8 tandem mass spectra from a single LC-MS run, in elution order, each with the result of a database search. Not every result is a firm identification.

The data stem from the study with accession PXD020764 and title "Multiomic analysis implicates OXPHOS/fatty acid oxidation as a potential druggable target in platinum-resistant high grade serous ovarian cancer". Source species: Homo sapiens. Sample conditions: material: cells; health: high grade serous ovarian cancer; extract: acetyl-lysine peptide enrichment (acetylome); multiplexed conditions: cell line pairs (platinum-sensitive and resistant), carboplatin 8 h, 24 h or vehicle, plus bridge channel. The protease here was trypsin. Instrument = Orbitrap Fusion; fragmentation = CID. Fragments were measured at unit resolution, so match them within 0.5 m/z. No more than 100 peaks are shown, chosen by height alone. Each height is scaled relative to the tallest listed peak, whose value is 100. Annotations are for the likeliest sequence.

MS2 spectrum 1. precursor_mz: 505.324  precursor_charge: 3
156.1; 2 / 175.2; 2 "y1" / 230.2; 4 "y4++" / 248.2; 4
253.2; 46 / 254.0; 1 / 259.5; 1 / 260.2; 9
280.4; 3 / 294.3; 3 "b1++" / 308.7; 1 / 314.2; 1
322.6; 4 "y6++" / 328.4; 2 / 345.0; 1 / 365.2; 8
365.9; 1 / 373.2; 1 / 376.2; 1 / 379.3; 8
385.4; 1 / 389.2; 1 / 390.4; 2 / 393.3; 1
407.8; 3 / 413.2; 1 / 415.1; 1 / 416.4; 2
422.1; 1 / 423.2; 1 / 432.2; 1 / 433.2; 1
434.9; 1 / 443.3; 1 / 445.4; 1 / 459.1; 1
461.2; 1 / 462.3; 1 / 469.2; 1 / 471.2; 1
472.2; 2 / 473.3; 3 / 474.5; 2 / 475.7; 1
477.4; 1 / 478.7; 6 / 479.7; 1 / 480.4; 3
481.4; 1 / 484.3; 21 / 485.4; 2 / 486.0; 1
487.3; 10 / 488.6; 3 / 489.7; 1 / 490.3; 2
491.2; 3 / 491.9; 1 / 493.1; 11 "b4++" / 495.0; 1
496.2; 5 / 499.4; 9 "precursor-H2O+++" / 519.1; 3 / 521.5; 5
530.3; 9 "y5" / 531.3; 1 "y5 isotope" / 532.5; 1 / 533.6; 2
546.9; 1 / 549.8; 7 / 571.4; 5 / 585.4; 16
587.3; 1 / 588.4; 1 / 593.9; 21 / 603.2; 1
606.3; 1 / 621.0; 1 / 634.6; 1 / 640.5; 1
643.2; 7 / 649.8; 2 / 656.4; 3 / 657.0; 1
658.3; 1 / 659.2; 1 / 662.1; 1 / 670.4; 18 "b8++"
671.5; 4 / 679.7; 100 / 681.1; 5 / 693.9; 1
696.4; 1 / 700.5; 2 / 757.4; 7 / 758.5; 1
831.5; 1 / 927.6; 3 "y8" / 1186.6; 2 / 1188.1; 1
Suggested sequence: (tmt)-K(tmt)K(ac)INAGINR - about even

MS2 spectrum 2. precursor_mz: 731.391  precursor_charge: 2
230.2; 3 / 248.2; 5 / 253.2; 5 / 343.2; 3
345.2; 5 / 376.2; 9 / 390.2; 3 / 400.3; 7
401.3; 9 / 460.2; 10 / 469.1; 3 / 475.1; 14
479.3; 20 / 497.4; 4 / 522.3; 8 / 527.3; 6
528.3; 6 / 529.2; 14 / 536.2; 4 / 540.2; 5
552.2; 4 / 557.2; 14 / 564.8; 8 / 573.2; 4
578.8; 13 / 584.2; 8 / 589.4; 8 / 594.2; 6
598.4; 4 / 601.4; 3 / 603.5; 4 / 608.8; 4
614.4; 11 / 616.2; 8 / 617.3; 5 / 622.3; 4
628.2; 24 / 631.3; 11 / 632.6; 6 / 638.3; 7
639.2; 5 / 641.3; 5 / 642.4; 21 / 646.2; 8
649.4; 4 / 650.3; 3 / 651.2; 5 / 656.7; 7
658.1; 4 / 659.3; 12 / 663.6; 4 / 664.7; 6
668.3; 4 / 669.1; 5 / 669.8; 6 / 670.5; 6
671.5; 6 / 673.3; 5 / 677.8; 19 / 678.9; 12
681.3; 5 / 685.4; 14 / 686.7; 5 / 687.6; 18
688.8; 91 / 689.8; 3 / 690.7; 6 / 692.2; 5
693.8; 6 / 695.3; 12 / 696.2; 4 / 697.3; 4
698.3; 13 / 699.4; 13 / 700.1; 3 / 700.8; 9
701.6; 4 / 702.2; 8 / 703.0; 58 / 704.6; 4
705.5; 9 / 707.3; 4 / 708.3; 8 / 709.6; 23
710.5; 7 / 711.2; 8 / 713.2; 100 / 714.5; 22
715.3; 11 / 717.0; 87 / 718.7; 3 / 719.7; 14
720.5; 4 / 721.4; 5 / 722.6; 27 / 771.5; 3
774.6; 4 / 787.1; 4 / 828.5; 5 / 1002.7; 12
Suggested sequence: unidentified

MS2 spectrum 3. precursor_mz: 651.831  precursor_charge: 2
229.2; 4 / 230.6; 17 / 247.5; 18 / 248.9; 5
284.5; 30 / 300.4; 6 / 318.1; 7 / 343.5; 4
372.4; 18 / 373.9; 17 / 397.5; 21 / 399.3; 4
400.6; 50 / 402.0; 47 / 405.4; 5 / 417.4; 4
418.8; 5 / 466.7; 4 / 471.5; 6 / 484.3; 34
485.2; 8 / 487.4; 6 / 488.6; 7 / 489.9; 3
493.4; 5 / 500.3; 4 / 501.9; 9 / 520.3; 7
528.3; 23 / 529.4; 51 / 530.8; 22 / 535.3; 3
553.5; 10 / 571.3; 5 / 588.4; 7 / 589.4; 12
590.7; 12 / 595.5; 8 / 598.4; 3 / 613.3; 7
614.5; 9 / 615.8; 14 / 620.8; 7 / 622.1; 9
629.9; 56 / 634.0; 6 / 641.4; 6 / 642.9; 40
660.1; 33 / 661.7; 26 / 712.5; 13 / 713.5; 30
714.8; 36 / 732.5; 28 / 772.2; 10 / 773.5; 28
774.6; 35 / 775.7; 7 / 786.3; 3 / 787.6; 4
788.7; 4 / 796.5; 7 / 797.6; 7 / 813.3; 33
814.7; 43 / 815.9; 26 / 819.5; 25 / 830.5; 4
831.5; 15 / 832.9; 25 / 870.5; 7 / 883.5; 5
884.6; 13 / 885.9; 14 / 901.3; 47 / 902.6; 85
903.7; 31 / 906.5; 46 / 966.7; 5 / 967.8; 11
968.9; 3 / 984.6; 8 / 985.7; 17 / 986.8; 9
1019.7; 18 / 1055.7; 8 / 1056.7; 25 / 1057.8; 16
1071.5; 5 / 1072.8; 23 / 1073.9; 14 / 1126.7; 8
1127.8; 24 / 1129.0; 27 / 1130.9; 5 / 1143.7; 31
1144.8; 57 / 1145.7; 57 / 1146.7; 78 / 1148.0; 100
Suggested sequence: no reliable match

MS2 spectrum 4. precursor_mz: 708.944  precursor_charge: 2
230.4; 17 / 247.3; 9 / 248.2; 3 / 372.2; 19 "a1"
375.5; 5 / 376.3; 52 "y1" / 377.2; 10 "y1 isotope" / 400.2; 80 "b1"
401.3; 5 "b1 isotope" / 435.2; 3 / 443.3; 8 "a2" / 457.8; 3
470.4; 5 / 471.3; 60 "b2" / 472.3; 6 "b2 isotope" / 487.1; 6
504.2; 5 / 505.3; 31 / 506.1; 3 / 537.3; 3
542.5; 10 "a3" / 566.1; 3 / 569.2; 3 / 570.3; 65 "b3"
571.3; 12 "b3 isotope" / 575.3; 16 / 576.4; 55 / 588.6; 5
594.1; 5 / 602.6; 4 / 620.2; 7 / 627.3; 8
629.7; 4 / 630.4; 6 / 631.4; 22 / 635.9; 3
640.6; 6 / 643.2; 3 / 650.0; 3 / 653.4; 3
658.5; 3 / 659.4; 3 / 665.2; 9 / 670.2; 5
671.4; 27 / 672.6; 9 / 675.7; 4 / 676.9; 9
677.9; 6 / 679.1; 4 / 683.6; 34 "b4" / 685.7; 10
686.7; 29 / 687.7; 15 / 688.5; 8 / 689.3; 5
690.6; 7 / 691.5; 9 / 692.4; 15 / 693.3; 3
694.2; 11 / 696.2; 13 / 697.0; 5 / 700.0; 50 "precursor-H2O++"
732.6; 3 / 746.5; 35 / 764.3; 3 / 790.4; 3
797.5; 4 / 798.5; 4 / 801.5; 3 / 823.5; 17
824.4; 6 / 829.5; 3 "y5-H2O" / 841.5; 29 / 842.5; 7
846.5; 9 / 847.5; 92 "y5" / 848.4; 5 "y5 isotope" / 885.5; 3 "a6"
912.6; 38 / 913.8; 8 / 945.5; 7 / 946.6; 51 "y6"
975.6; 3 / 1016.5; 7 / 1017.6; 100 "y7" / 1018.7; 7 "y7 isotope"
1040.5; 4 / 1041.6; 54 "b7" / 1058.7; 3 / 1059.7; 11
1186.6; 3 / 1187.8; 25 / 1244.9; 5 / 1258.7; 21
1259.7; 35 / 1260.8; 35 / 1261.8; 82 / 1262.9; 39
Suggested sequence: (tmt)-K(ac)AVLETQK(tmt) - about even

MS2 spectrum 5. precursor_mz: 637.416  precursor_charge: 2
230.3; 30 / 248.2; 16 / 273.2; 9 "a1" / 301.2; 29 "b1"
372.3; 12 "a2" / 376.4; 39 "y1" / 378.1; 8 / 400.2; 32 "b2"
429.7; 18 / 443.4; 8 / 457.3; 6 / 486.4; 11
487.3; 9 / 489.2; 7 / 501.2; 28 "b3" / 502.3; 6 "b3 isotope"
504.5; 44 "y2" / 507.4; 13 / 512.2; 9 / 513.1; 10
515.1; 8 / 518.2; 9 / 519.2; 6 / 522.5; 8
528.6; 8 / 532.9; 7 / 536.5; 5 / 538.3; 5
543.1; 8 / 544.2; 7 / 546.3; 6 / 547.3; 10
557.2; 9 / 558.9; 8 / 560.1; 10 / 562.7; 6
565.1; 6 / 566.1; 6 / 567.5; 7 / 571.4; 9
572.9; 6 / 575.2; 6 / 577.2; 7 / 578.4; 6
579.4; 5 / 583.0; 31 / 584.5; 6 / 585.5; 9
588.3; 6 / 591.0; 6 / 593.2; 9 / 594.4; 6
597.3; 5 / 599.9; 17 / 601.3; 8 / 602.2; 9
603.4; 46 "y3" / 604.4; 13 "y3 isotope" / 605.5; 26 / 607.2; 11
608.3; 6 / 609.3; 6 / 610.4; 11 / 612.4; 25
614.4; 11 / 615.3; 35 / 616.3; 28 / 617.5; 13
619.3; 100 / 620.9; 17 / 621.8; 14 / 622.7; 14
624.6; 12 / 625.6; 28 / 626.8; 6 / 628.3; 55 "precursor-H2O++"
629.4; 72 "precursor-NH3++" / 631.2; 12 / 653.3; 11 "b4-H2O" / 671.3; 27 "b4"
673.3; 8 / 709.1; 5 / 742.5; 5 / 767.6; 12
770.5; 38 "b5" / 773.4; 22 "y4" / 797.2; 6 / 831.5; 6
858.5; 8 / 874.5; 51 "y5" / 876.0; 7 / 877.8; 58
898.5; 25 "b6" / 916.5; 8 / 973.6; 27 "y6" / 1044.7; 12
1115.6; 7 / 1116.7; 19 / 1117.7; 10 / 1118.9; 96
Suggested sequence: (tmt)-AVTK(ac)VQK(tmt) - highly likely
Modifications: a TMT 6/10/11-plex tag on the N-terminus, acetylation on K4 and a TMT 6/10/11-plex tag on K7

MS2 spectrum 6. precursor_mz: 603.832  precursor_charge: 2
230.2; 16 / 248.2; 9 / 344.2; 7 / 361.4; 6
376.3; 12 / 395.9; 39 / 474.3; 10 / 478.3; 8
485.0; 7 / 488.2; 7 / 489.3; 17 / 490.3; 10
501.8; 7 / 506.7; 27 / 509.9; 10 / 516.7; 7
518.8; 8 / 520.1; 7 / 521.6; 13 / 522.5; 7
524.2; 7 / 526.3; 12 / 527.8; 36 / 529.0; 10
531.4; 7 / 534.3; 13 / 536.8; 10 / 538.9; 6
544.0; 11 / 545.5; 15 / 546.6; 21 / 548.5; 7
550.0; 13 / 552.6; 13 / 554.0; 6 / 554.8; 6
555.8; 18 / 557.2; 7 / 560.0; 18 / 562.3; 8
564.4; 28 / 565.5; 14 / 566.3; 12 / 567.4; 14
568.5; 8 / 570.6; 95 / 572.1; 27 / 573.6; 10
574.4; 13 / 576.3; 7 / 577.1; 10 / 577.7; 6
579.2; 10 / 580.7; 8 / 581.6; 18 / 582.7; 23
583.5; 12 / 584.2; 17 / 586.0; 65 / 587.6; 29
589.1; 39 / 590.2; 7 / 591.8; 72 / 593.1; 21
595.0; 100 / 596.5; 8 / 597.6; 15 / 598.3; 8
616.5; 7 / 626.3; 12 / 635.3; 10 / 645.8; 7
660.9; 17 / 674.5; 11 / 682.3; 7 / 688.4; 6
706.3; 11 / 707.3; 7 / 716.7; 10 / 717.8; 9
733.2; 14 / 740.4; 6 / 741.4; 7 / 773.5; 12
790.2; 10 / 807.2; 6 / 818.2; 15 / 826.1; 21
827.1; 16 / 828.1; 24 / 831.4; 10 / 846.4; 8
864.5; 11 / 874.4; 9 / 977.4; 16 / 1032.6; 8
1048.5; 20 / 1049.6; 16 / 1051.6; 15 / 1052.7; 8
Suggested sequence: no peptide assigned

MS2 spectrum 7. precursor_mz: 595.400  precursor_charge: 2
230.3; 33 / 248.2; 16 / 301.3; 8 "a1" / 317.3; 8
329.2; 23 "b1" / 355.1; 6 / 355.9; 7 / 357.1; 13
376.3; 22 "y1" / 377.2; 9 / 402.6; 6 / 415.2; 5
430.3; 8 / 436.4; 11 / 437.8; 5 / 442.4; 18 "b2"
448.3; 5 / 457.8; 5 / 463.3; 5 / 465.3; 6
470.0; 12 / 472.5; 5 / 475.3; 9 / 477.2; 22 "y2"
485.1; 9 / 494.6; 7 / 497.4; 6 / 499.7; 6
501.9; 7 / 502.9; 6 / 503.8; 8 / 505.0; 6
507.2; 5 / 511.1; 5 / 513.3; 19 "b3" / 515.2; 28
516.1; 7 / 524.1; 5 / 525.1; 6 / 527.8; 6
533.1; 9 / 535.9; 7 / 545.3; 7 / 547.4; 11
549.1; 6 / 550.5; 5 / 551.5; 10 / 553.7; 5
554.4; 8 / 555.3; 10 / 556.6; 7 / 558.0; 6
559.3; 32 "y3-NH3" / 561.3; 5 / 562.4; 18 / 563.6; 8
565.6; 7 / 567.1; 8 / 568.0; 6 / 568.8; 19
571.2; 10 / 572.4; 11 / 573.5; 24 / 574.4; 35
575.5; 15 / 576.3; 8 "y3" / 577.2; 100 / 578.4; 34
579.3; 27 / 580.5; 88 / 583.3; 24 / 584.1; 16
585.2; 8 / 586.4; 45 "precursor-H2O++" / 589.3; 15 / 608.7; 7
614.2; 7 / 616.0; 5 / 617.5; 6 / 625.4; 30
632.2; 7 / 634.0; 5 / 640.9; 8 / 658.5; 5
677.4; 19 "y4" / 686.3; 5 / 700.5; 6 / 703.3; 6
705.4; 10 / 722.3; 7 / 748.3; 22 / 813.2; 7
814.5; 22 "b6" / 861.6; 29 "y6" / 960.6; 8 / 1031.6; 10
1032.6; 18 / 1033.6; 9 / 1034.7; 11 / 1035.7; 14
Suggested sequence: (tmt)-VLATVTK(tmt) - more likely than not

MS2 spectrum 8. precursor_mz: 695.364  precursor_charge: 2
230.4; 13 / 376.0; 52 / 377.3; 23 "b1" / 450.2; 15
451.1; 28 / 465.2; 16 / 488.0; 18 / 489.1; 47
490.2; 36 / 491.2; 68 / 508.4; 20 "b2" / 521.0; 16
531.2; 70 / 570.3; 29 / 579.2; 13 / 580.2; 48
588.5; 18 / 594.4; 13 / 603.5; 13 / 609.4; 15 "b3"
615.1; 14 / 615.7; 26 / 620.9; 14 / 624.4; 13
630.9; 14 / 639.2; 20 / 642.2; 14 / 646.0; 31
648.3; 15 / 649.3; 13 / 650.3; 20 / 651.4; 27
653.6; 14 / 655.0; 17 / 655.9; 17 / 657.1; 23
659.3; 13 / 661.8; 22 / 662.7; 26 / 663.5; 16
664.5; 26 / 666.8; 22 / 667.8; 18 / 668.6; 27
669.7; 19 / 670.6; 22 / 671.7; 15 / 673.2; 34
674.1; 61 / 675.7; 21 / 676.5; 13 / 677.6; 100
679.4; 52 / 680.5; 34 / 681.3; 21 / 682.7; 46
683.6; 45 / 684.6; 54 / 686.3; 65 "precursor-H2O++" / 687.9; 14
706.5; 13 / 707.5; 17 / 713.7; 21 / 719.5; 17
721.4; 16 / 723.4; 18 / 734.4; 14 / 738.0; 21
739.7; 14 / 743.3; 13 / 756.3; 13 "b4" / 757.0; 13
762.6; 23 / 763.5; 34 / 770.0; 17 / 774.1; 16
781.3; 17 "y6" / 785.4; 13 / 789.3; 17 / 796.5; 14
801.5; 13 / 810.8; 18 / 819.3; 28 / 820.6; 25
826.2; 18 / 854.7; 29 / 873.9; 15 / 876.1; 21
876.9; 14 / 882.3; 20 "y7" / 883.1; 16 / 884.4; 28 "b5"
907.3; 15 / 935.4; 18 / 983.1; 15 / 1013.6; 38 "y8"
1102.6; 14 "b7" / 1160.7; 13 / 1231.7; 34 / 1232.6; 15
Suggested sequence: (tmt)-FMTFQMSLR - about even